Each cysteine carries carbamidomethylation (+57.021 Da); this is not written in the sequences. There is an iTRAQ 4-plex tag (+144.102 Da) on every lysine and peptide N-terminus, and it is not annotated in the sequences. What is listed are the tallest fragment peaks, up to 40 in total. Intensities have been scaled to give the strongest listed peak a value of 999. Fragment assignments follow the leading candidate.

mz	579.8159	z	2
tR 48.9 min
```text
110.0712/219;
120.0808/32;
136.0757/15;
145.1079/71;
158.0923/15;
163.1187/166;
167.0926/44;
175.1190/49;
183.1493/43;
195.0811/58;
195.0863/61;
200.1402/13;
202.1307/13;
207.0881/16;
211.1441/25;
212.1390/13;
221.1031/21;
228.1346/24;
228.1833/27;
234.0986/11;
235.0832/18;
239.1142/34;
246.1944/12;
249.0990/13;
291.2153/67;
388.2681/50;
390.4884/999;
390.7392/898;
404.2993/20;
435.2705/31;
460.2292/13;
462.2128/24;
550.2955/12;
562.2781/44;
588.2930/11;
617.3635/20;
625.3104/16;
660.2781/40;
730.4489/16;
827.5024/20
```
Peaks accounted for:
y1 +R 175.12
y1-NH3 158.09
intact tag 145.11
Candidate: IVANPEDTR
Chance of being right: 0.60

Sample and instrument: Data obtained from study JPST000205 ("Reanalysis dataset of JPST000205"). The sample under study is from Homo sapiens. Experimental condition: strain: HCT116; material: cells; health: colorectal cancer; itraq mix: metastatic clone (116, 117) vs non-metastatic parent clone (114, 115). Proteins were proteolysed with trypsin. Instrument used: LTQ Orbitrap Velos.